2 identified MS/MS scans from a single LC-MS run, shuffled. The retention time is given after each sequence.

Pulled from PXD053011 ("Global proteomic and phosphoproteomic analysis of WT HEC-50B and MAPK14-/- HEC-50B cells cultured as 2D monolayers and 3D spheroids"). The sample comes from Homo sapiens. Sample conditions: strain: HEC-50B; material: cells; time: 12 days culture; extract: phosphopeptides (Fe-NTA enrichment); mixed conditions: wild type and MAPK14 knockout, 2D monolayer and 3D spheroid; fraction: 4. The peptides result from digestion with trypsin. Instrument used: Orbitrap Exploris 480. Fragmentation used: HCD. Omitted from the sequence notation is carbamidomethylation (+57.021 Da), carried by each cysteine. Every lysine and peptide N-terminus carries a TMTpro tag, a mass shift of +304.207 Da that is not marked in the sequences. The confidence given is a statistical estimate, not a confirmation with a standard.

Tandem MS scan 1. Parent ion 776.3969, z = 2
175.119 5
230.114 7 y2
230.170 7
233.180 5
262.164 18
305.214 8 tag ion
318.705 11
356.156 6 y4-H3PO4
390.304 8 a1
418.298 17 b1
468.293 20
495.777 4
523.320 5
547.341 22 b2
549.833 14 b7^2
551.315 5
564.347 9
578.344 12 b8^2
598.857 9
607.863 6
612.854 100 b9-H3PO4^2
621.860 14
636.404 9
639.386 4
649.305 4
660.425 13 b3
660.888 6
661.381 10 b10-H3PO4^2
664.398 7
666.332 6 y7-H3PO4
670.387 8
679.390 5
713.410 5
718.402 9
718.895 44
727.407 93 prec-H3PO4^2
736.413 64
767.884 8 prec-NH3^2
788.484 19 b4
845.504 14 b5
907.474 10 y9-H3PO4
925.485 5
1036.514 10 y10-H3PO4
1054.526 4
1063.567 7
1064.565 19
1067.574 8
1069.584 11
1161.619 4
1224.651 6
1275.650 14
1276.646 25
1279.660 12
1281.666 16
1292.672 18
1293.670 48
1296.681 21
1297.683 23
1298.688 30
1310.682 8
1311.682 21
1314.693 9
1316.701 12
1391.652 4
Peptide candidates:
1) LELQGPRGS(ph)PN (99%)
RT: 46.8 min

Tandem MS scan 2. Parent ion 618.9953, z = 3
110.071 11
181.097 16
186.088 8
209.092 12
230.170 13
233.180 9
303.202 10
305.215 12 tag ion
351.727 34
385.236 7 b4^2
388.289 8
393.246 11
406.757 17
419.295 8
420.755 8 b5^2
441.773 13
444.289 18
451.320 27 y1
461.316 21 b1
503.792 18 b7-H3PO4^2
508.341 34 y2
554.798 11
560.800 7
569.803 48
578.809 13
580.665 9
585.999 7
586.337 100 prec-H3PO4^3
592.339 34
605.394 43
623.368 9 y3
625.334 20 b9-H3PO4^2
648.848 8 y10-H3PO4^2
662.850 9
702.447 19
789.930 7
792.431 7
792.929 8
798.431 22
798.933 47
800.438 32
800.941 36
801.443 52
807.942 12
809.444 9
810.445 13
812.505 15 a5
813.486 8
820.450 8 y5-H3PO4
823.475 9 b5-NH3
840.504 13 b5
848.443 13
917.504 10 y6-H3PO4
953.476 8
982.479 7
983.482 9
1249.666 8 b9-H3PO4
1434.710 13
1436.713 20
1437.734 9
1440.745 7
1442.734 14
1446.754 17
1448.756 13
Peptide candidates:
1) RPPNAPS(ph)QDGK (99%)
RT: 30.4 min